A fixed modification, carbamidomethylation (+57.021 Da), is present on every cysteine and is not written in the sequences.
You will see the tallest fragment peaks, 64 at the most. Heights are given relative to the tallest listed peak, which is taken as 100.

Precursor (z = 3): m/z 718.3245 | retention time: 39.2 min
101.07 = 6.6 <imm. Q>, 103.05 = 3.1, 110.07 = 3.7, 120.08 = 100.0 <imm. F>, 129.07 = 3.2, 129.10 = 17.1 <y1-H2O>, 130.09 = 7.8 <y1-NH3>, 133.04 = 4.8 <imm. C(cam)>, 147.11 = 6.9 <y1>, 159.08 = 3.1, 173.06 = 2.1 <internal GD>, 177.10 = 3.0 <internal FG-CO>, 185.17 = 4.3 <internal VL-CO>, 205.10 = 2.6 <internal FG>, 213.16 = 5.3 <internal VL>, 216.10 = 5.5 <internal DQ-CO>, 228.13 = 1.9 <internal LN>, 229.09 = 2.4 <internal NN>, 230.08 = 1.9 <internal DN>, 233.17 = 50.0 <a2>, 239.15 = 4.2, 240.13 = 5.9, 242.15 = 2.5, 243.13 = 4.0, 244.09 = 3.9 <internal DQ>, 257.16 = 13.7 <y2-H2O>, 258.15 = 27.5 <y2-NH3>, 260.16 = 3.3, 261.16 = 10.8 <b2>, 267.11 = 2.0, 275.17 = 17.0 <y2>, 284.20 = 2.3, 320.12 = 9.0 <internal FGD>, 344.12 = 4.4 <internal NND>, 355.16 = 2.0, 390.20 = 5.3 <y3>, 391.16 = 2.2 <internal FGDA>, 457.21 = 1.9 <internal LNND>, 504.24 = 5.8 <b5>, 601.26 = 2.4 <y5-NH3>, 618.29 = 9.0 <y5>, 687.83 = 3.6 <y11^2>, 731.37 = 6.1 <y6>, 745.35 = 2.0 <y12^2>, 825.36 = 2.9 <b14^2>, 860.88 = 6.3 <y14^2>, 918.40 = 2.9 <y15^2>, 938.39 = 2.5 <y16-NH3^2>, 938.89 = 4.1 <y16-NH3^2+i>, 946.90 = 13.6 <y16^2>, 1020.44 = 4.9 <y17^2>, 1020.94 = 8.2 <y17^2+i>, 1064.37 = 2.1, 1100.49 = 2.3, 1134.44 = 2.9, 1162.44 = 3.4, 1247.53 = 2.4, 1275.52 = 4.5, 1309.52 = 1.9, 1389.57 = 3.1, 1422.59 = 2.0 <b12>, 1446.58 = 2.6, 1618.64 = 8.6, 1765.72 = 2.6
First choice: IFGDACDNCRNVLNNDQK
Confidence in the match: almost certain, 99%
Modifications: only the fixed ones
Explained intensity: 84%
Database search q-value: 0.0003
Neutral mass: 2151.952 Da
Termini: one end was not made by the enzyme
Order not shown by the fragments: N8-V12

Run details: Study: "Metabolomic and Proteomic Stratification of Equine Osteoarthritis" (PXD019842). The specimen is from Equus caballus. Experimental condition: material: synovial fluid; extract: ProteoMiner depleted. Proteolytic enzyme: trypsin. Spectra from Q Exactive.